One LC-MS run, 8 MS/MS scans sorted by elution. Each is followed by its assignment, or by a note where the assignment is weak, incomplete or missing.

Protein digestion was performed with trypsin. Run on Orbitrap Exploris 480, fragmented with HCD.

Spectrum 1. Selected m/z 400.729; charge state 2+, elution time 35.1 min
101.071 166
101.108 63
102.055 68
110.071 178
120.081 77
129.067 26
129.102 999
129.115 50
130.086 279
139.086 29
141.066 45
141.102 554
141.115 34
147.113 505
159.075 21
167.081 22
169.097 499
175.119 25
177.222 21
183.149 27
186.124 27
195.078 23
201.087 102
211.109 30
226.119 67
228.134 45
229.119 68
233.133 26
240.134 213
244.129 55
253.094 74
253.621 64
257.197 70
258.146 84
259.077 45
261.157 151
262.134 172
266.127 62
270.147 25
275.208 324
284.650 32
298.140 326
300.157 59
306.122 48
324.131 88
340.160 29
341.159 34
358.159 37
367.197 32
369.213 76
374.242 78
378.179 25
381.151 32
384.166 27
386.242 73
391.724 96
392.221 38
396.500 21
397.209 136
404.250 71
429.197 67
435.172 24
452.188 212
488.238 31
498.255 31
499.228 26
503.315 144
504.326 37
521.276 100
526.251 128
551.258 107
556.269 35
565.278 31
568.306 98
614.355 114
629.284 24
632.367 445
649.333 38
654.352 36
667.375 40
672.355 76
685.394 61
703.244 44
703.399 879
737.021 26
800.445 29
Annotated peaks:
m/z 147.113: y1
m/z 275.208: y2
m/z 404.250: y3
m/z 503.315: y4
m/z 632.367: y5
m/z 703.399: y6
m/z 169.097: b2
m/z 298.140: b3
m/z 397.209: b4
m/z 526.251: b5
m/z 654.352: b6
m/z 129.102: y1-H2O
m/z 130.086: y1-NH3
m/z 257.197: y2-H2O
m/z 386.242: y3-H2O
m/z 614.355: y5-H2O
m/z 685.394: y6-H2O
m/z 141.102: a2
m/z 270.147: a3
m/z 369.213: a4
m/z 498.255: a5
m/z 391.724: p-H2O 2+
m/z 392.221: p-NH3 2+
m/z 201.087: int. AE
m/z 211.109: int. EV-H2O
m/z 229.119: int. EV
m/z 240.134: int. EK-H2O
m/z 258.146: int. EK
m/z 300.157: int. AEV
m/z 358.159: int. EVE
m/z 429.197: int. AEVE
m/z 101.108: imm. K
m/z 102.055: imm. E
Sequence: PAEVEKK, firm, 99%

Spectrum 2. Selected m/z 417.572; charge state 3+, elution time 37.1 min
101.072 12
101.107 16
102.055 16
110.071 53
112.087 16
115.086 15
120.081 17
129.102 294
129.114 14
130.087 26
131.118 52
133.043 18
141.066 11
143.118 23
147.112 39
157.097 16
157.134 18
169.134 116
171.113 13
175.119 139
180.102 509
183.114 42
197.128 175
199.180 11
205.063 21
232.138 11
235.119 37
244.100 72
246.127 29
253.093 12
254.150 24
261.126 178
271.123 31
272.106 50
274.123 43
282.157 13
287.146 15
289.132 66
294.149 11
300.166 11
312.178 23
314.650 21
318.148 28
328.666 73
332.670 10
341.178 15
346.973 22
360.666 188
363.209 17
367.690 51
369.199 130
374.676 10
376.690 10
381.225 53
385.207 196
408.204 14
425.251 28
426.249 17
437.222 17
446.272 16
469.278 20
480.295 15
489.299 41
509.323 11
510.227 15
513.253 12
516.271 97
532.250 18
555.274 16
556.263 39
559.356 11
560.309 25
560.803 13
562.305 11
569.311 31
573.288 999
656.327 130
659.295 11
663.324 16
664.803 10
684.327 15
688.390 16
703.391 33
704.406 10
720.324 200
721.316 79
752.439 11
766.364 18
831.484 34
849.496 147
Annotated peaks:
m/z 147.112: y1
m/z 381.225: y3
m/z 509.323: y4
m/z 752.439: y7
m/z 849.496: y8
m/z 425.251: y8 2+
m/z 489.299: y9 2+
m/z 569.311: y10 2+
m/z 274.123: b2
m/z 129.102: y1-H2O
m/z 130.087: y1-NH3
m/z 831.484: y8-H2O
m/z 480.295: y9-H2O 2+
m/z 560.309: y10-H2O 2+
m/z 560.803: y10-NH3 2+
m/z 246.127: a2
m/z 101.107: imm. K
m/z 110.071: imm. H
m/z 133.043: imm. C(cam)
Sequence: LC[Carbamidomethyl]KPGSVKPHK, good, 90%

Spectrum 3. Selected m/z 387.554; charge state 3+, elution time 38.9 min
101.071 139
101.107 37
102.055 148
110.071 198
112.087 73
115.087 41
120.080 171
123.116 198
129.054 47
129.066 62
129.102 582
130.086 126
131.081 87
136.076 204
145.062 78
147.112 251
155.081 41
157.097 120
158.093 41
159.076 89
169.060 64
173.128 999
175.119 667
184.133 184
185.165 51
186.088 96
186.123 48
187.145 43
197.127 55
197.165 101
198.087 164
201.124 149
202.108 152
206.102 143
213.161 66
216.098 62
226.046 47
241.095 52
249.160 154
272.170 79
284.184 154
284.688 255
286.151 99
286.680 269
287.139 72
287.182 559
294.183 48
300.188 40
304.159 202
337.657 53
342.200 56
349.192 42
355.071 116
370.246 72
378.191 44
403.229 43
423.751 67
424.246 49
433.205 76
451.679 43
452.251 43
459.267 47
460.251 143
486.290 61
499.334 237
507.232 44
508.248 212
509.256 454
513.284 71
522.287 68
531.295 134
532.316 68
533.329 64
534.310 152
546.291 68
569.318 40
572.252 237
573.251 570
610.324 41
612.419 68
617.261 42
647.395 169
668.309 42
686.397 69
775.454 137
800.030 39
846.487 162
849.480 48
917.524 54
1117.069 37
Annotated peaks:
m/z 147.112: y1
m/z 349.192: y3
m/z 534.310: y4
m/z 647.395: y5
m/z 775.454: y6
m/z 846.487: y7
m/z 423.751: y7 2+
m/z 917.524: y8
m/z 459.267: y8 2+
m/z 531.295: y10 2+
m/z 157.097: b2
m/z 130.086: y1-NH3
m/z 522.287: y10-H2O 2+
m/z 610.324: b7-NH3
m/z 129.102: a2
m/z 101.071: imm. Q
m/z 101.107: imm. K
Sequence: VGSAAQIK[Carbamidomethyl]AMK, fair, 75%

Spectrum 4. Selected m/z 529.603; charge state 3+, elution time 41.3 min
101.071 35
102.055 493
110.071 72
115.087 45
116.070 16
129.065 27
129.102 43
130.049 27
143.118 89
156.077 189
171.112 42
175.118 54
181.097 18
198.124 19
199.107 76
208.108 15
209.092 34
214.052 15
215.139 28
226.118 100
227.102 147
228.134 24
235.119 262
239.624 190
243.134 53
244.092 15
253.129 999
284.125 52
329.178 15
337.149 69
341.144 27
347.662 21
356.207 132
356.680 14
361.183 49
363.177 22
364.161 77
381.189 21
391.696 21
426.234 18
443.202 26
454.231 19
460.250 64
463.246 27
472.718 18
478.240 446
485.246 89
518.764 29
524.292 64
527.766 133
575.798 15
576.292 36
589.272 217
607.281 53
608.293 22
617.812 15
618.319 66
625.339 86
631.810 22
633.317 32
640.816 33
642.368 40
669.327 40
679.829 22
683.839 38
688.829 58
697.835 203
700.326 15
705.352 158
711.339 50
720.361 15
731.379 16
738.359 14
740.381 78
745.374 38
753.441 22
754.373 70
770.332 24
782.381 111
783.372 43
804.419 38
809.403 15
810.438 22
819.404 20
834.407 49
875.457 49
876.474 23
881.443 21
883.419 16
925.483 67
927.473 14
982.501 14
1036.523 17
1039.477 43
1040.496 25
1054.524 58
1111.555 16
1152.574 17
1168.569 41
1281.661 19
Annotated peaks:
m/z 175.118: y1
m/z 361.183: y3
m/z 181.097: y3 2+
m/z 460.250: y4
m/z 618.319: y6
m/z 705.352: y7
m/z 804.419: y8
m/z 875.457: y9
m/z 485.246: b5
m/z 711.339: b7
m/z 782.381: b8
m/z 391.696: b8 2+
m/z 881.443: b9
m/z 347.662: b7-NH3 2+
m/z 697.835: b15-NH3 2+
m/z 101.071: imm. Q
m/z 102.055: imm. E
Sequence: KQGGNPEAVSSAVADR at M+1, firm, 99%

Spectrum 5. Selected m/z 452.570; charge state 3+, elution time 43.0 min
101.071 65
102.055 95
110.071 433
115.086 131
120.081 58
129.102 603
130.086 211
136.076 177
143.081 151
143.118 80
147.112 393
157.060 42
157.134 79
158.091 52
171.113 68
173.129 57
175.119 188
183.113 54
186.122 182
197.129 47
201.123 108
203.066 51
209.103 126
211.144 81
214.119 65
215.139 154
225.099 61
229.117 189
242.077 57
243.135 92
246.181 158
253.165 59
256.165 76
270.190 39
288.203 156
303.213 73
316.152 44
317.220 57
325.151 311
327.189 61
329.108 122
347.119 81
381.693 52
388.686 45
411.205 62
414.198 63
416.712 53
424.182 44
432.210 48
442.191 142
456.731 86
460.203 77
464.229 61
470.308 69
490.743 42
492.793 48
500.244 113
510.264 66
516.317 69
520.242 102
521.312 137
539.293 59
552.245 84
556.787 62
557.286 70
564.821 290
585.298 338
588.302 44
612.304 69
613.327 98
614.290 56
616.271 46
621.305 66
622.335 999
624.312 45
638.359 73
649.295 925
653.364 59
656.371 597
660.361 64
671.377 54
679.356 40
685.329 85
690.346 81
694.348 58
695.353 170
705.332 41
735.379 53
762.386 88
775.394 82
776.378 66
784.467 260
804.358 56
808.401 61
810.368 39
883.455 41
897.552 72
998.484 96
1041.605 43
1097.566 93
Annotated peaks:
m/z 175.119: y1
m/z 303.213: y2
m/z 660.361: y5
m/z 775.394: y6
m/z 456.731: y7 2+
m/z 500.244: y8 2+
m/z 556.787: y9 2+
m/z 621.305: y10 2+
m/z 243.135: b2
m/z 810.368: b7
m/z 158.091: y1-NH3
m/z 612.304: y10-H2O 2+
m/z 215.139: a2
m/z 102.055: imm. E
m/z 110.071: imm. H
m/z 557.286: y9 2+ isotope
Sequence: LELSHDDIEKR at M+1, good, 90%

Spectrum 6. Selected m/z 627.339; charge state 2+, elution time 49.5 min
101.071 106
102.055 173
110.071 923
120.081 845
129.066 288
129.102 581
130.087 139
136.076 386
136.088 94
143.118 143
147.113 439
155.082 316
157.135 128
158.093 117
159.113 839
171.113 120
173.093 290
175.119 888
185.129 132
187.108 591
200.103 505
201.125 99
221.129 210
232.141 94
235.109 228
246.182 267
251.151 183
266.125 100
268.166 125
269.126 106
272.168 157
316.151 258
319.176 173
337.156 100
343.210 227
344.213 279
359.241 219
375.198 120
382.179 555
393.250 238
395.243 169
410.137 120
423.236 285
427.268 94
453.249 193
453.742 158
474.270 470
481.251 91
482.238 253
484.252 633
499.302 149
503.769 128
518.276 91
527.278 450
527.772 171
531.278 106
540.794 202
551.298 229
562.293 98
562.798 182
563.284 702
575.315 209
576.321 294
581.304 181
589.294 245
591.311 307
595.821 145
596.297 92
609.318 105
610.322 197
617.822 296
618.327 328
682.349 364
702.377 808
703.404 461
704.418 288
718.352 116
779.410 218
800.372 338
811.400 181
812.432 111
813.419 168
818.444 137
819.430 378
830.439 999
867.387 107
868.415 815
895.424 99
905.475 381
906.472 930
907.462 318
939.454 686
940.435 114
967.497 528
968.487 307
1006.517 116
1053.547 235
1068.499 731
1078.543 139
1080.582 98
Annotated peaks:
m/z 175.119: y1
m/z 375.198: y3
m/z 474.270: y4
m/z 589.294: y5
m/z 702.377: y6
m/z 830.439: y7
m/z 967.497: y8
m/z 484.252: y8 2+
m/z 1080.582: y9
m/z 540.794: y9 2+
m/z 591.311: y10 2+
m/z 173.093: b2
m/z 423.236: b4
m/z 551.298: b5
m/z 779.410: b7
m/z 1078.543: b10
m/z 158.093: y1-NH3
m/z 812.432: y7-H2O
m/z 813.419: y7-NH3
m/z 155.082: b2-H2O
m/z 268.166: b3-H2O
m/z 395.243: a4
m/z 617.822: p-H2O 2+
m/z 618.327: p-NH3 2+
m/z 101.071: imm. Q
m/z 102.055: imm. E
m/z 110.071: imm. H
Sequence: ATLHQLDVAER at M+1, firm, 99%

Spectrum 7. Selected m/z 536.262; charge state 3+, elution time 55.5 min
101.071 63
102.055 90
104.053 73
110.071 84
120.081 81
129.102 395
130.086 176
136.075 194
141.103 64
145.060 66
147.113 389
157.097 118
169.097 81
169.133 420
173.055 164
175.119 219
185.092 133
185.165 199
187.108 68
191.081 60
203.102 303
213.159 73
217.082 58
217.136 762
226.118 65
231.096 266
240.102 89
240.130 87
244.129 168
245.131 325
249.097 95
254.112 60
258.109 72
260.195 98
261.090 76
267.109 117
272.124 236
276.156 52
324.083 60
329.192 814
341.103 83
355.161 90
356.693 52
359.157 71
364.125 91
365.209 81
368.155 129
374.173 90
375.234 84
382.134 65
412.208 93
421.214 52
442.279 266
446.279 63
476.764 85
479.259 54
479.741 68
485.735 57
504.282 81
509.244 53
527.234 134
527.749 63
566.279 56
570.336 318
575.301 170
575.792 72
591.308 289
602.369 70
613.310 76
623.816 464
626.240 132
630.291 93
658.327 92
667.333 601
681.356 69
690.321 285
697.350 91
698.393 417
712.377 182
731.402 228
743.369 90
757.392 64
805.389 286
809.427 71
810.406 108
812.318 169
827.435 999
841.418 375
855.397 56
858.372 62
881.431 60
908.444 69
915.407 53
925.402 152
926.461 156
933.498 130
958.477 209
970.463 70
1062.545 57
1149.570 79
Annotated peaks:
m/z 175.119: y1
m/z 375.234: y3
m/z 504.282: y4
m/z 591.308: y5
m/z 933.498: y8
m/z 1062.545: y9
m/z 1149.570: y10
m/z 623.816: y11 2+
m/z 667.333: y12 2+
m/z 173.055: b2
m/z 272.124: b3
m/z 359.157: b4
m/z 915.407: b9
m/z 566.279: y10-H2O 2+
m/z 658.327: y12-H2O 2+
m/z 254.112: b3-H2O
m/z 145.060: a2
m/z 244.129: a3
m/z 102.055: imm. E
Sequence: DGVSPSEKDVSESLR at M+2, firm, 99%

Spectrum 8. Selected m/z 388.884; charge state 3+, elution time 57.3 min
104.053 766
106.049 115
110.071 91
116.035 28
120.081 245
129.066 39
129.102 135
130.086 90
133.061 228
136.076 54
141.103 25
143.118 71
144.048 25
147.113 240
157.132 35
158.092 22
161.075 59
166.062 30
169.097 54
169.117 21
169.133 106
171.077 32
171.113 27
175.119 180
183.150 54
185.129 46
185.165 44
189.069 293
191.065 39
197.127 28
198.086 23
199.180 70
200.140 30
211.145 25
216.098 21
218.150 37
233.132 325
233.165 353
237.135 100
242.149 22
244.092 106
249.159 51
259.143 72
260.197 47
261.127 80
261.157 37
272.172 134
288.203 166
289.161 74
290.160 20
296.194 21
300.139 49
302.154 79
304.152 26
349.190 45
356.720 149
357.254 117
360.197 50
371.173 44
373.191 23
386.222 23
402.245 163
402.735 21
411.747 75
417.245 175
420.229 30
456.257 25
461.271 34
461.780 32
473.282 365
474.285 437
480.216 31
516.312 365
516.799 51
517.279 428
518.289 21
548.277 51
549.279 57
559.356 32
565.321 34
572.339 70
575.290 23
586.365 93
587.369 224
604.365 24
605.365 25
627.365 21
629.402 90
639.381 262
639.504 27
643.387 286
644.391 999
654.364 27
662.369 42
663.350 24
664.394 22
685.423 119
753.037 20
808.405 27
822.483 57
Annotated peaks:
m/z 147.113: y1
m/z 260.197: y2
m/z 357.254: y3
m/z 572.339: y5
m/z 685.423: y6
m/z 822.483: y7
m/z 411.747: y7 2+
m/z 244.092: b2
m/z 480.216: b4
m/z 808.405: b7
m/z 129.102: y1-H2O
m/z 130.086: y1-NH3
m/z 402.735: y7-H2O 2+
m/z 516.799: y9-NH3 2+
m/z 575.290: b5-H2O
m/z 216.098: a2
m/z 110.071: imm. H
Sequence: N[Deamidated]QVHLNTPIK, fair, 75%; NQ[Deamidated]VHLNTPIK, speculative, 5%
Localization is not certain.